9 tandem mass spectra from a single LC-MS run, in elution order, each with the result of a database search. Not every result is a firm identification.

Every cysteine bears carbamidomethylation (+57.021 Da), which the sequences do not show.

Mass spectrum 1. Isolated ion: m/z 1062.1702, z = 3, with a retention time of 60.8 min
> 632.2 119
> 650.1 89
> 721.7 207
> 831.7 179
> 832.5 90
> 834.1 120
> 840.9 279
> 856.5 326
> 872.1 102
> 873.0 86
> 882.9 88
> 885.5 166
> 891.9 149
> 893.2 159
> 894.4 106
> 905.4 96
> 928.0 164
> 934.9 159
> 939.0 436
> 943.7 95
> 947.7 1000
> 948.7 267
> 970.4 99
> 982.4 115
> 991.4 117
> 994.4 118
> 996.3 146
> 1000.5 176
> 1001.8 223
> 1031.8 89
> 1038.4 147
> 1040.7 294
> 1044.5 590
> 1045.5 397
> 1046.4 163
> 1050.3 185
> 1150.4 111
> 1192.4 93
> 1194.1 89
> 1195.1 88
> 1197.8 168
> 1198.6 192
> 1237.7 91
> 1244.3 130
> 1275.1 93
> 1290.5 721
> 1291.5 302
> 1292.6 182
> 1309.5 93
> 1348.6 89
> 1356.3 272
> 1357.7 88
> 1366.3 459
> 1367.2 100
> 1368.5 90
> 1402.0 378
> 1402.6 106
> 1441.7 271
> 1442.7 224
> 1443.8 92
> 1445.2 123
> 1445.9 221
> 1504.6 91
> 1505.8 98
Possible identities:
* MLTQ[Deamidated]PHSVSESPGKTVTISCTGSSGSIASNY, about even, 60%
Observed mass: 3183.489 Da
Fragment annotation: 840.9 [b16^2+] | 885.5 [y9] | 939.0 [b18-H2O^2+] | 982.4 [b9] | 994.4 [y20^2+] | 1194.1 [b23^2+] | 1198.6 [b11] | 1237.7 [b24^2+] | 1290.5 [y13] | 1291.5 [y13 13C] | 1366.3 [b27^2+] | 1402.0 [b28^2+] | 1445.2 [b29^2+] | 1504.6 [y15] | 1505.8 [y15 13C]

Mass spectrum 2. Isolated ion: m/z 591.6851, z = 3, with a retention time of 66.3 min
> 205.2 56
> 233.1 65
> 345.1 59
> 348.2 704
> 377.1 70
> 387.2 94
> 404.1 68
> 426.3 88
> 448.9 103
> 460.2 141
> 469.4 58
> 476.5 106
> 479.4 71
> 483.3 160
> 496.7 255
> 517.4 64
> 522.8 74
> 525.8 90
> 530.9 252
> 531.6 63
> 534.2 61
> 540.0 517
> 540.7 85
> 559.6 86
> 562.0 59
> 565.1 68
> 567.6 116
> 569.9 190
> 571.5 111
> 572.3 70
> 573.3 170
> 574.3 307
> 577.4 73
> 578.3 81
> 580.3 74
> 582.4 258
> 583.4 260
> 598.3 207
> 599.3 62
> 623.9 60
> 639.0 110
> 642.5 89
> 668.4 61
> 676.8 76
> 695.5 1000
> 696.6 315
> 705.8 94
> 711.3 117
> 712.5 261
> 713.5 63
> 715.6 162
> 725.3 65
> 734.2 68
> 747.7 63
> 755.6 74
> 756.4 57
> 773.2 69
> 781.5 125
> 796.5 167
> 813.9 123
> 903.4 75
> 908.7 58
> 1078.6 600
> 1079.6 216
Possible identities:
* GKTPIVGQPSIPGGPVRL, highly likely, 90%
Mods: none
Elemental formula: C80H137N23O22
Observed mass: 1772.033 Da
Residues the ladder does not order: G1-I5, V6-Q8, P9-S10, G13-P15, V16-L18
Fragment annotation: 348.2 [y7^2+] | 387.2 [y3] | 479.4 [b5-H2O] | 483.3 [b10^2+] | 496.7 [y10^2+] | 530.9 [b11-H2O^2+] | 540.0 [b11^2+] | 578.3 [b6-H2O] | 598.3 [y6] | 599.3 [y6 13C] | 639.0 [y13^2+] | 695.5 [y7 or y14^2+] | 781.5 [b8] | 1078.6 [b11] | 1079.6 [b11 13C]

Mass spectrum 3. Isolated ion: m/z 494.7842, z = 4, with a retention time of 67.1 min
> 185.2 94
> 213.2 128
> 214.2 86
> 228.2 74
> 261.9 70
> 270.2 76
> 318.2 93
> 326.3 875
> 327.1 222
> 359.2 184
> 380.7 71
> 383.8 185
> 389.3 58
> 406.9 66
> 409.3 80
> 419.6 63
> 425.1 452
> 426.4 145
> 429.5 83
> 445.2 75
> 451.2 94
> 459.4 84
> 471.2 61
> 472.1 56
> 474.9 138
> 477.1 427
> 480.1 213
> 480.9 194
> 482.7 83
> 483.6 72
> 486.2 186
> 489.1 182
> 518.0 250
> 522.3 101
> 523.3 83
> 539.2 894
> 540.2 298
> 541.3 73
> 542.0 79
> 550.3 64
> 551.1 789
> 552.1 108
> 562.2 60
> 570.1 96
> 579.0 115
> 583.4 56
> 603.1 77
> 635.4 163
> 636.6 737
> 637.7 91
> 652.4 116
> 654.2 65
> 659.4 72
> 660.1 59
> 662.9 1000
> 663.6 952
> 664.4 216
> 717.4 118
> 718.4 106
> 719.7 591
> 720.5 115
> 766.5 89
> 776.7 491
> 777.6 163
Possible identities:
* MVKVLDAVRGSPAINVAVH, highly likely, 90%
Mods: none
Elemental formula: C87H150N26O24S
Observed mass: 1975.108 Da
Residues the ladder does not order: M1-K3, V4-R9, G10-S11, P12-A13, A17-H19
Fragment annotation: 213.2 [y4^2+ or b2-H2O] | 270.2 [y5^2+] | 326.3 [y3] | 359.2 [b3] | 425.1 [y4] | 482.7 [y10^2+] | 539.2 [y5] | 540.2 [y5 13C] | 551.1 [b16^3+] | 579.0 [b11^2+] | 652.4 [y6] | 662.9 [b13^2+] | 719.7 [b14^2+] | 776.7 [b15^2+]

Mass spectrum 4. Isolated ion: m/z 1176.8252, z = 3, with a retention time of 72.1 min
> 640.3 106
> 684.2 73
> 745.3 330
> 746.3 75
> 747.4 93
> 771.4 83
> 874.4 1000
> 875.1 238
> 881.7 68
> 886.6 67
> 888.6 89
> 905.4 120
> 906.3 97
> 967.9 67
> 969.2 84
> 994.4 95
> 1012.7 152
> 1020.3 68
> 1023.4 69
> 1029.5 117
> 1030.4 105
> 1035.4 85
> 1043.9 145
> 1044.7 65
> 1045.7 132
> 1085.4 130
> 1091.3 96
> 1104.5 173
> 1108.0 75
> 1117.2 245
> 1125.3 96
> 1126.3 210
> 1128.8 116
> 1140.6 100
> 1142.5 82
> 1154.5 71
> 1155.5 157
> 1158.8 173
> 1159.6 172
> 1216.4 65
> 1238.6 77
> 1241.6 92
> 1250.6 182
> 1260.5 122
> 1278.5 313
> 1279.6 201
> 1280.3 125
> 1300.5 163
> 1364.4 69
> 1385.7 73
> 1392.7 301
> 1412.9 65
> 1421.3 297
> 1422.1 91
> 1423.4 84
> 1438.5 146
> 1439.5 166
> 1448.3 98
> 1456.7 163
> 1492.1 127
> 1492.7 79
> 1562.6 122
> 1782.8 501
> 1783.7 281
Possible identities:
* VSACQAAGGQVEPWRN[Deamidated]ETFCPM[Oxidation]ECPQN[Deamidated]SHY, about even, 50%
* VSACQAAGGQVEPWRN[Deamidated]ETFCPM[Oxidation]ECPQ[Deamidated]NSHY, less likely, 30%
Localization is not certain.
Observed mass: 3527.454 Da
Fragment annotation, assuming the first: 640.3 [y10^2+] | 745.3 [b8] | 1029.5 [b11] | 1035.4 [y8] | 1045.7 [b19^2+] | 1091.3 [y27^3+] | 1140.6 [b12-H2O] | 1241.6 [y19-H2O^2+] | 1250.6 [y19^2+] | 1300.5 [y20^2+] | 1364.4 [y21^2+] | 1392.7 [y22^2+] | 1421.3 [y23^2+] | 1439.5 [y11] | 1456.7 [y24^2+] | 1492.1 [y25^2+] | 1562.6 [b27^2+]

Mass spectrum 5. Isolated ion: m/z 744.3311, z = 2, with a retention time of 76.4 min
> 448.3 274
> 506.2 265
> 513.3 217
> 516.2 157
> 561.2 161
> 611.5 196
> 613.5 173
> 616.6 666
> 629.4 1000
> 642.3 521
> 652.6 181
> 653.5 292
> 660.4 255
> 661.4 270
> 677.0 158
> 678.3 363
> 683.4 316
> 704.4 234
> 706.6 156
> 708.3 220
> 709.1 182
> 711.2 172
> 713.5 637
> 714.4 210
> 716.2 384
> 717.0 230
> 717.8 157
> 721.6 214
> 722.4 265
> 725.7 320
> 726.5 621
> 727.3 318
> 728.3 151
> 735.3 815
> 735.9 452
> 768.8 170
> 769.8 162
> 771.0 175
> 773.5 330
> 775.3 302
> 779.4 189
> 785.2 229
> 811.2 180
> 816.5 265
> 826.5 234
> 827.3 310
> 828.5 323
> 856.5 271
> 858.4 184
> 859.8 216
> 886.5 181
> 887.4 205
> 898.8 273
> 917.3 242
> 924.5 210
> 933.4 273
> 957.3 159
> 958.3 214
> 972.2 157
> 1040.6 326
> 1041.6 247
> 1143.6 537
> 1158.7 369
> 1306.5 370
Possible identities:
* ITGLQAEDEADYY, almost certain, 99%
Mods: none
Elemental formula: C65H94N14O26
Observed mass: 1486.648 Da
Residues the ladder does not order: I1-E7, E9-D11
Fragment annotation: 513.3 [b5 or y4-H2O] | 660.4 [y5] | 713.5 [b7] | 714.4 [b7 13C] | 735.3 [p-H2O^2+] | 775.3 [y6] | 828.5 [b8] | 1143.6 [b11] | 1306.5 [b12]

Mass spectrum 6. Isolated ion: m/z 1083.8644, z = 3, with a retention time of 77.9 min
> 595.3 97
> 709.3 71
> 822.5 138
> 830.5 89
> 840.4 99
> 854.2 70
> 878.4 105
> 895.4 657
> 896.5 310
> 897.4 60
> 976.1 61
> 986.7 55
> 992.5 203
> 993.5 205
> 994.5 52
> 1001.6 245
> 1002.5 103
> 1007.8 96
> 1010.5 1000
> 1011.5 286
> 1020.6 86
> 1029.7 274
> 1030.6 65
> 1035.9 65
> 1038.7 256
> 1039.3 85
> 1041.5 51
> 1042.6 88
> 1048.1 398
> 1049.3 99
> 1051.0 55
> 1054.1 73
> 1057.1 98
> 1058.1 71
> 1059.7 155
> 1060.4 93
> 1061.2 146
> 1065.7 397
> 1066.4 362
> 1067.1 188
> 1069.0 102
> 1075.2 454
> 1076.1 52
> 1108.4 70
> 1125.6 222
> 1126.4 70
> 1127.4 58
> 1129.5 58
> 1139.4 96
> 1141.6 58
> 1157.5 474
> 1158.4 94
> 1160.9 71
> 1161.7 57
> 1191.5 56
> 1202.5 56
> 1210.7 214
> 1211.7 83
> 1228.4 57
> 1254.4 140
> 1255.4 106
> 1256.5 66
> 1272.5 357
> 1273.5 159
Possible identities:
* LQQERPIRN[Deamidated]SVDELNNNVEAVSQTSSSSF, less likely, 30%
* LQ[Deamidated]QERPIRNSVDELNNNVEAVSQTSSSSF, less likely, 20%
* LQQERPIRNSVDELN[Deamidated]NNVEAVSQTSSSSF, less likely, 15%
* LQQ[Deamidated]ERPIRNSVDELNNNVEAVSQTSSSSF, less likely, 10%
Localization is not certain.
Observed mass: 3248.571 Da
Fragment annotation, assuming the first: 830.5 [y8] | 840.4 [b14^2+] | 1061.2 [b18^2+] | 1125.6 [b19^2+] | 1129.5 [y11] | 1210.7 [b21^2+] | 1228.4 [y12] | 1254.4 [b22^2+]

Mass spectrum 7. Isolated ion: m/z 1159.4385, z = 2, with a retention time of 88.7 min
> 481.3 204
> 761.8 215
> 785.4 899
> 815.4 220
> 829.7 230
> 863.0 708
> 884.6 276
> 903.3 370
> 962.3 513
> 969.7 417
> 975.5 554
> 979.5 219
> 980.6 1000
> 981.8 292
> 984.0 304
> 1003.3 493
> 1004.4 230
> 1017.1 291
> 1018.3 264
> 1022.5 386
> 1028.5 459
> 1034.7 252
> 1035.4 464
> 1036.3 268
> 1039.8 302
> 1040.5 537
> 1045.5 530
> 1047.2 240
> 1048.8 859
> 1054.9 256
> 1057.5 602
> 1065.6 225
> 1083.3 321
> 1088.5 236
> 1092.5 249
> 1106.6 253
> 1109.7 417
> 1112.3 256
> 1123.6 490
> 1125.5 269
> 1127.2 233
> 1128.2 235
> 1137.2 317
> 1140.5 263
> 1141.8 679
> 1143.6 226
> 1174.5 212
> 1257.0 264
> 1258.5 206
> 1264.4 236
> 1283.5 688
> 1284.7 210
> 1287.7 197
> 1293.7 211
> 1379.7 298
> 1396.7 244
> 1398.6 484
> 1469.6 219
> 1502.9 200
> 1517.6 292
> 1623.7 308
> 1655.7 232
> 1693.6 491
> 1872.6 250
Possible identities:
* NNGCGCWAN[Deamidated]GTYHEAGSEFW, almost certain, 99%
Mods: deamidation on N9
Elemental formula: C99H128N28O34S2
Observed mass: 2316.862 Da
Residues the ladder does not order: G5-C6, H13-A15, G16-S17
Fragment annotation: 481.3 [y3] | 903.3 [b8-NH3] | 962.3 [y8] | 984.0 [b18^2+] | 1017.1 [y17^2+] | 1035.4 [b9] | 1036.3 [b9 13C] | 1045.5 [y18^2+] | 1057.5 [b19^2+] | 1092.5 [b10] | 1125.5 [y9] | 1283.5 [y11] | 1284.7 [y11 13C] | 1398.6 [y12] | 1469.6 [y13] | 1655.7 [y14] | 1693.6 [b15] | 1872.6 [y16]

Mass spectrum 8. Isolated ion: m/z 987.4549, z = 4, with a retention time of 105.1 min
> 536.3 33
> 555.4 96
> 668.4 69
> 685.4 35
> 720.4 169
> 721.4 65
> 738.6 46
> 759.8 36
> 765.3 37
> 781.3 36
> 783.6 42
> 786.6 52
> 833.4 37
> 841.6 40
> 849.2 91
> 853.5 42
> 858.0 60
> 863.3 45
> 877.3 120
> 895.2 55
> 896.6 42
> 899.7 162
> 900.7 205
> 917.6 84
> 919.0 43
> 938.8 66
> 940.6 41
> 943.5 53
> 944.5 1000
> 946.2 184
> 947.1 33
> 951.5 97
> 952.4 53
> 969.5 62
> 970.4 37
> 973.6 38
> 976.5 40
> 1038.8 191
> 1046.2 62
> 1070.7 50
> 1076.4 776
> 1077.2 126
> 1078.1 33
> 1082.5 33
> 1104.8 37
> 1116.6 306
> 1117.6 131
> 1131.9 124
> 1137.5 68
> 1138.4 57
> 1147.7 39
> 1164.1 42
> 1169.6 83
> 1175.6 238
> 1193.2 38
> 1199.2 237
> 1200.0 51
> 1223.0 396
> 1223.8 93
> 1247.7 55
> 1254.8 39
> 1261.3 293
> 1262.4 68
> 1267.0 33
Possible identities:
* KECCEKPLLEKSHCIAEVENDEMPADLPSLAADF via the M+1 peak, less likely, 35%
* KECCEKPLLEKSHCIAEVEN[Deamidated]DEMPADLPSLAADF, less likely, 35%
The extra dalton could be deamidation or an isotope peak.
Observed mass: 3945.790 Da (M+1 peak)
Fragment annotation, assuming the first: 536.3 [y5] | 720.4 [y7] | 721.4 [y7 13C] | 833.4 [y8] | 900.7 [b14^2+ or b22^3+] | 944.5 [b23^3+] | 1038.8 [b26^3+] | 1076.4 [b27^3+] | 1116.6 [y11] | 1117.6 [y11 13C] | 1199.2 [b31^3+] | 1223.0 [y22^2+ or b32^3+] | 1247.7 [y12] | 1261.3 [b33^3+]

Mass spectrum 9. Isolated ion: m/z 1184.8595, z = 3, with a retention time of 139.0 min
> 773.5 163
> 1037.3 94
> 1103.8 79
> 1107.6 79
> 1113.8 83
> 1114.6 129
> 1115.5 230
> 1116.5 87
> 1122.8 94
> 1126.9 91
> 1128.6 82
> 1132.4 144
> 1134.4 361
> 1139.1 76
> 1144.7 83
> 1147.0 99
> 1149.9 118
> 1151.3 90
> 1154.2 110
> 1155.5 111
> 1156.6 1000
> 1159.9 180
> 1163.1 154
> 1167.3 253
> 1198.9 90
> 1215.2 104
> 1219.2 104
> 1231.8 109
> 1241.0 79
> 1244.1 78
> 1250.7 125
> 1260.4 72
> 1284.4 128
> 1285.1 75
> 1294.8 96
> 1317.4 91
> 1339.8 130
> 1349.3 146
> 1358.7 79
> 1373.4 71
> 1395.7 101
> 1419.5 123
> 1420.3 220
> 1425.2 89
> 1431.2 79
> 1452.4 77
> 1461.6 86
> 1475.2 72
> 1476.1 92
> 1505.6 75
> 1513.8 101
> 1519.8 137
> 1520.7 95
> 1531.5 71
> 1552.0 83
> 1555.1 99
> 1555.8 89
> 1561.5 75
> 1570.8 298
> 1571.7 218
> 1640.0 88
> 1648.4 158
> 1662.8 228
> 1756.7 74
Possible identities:
* SAVGEASICEDDWN[Deamidated]SGERFTCTVTHTDLPSPL, more likely than not, 65%
Observed mass: 3551.557 Da
Fragment annotation: 1037.3 [y27^3+] | 1132.4 [y30^3+] | 1339.8 [y23^2+] | 1419.5 [y24^2+] | 1476.1 [y25^2+] | 1519.8 [y26^2+] | 1555.1 [y27^2+] | 1570.8 [b28^2+ or y14-H2O] | 1648.4 [y29^2+] | 1662.8 [b30^2+]

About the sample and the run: The origin of the sample is Homo sapiens. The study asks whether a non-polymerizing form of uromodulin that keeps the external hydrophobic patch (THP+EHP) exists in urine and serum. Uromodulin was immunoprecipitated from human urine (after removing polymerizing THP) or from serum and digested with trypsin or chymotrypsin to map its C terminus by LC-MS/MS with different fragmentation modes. Experimental condition: method: Orbitrap Fusion Lumos, chymotrypsin digest, CID. Proteolysis was carried out with chymotrypsin. The experiment used CID for fragmentation. Fragment masses are of low resolution, good to about 0.5 m/z.